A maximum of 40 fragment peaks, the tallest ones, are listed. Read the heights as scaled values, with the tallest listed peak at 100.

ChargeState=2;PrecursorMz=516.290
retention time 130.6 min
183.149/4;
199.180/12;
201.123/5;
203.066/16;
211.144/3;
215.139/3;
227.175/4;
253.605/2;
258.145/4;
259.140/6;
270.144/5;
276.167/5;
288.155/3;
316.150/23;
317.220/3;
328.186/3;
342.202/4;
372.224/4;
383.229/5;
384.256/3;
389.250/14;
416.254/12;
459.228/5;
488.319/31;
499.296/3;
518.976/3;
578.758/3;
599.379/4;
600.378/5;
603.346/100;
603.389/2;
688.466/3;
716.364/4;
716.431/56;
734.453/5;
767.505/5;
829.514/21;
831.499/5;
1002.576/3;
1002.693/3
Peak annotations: 276.167 [y2], 389.250 [y3], 488.319 [y4], 603.346 [y5], 716.431 [y6], 829.514 [y7], 203.066 [b2], 316.150 [b3], 259.140 [y2-NH3], 372.224 [y3-NH3], 288.155 [a3], 199.180 [int(LI-CO)], 215.139 [int(LT)], 227.175 [int(LI)], 328.186 [int(IDV)], 342.202 [int(DLI)]
Matches: {"SDLIDVLTR": "99%"}
Mods: none; Intensity explained: 75%; Bond coverage: 6 of 8; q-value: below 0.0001; Protein: Cysteine synthase/cystathionine beta-synthase family protein (CT1921, Q8KB68); Protein's organism: Chlorobaculum tepidum; Precursor neutral mass: 1030.565 Da

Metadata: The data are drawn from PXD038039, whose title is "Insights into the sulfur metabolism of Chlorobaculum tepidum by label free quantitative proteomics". Sample: Chlorobaculum tepidum TLS. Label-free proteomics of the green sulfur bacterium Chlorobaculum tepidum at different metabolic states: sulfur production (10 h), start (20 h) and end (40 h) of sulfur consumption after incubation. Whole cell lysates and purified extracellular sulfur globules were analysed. The sample: material: whole cell lysate; time: 40 hours post incubation. Digested with trypsin. Fragmentation technique: HCD.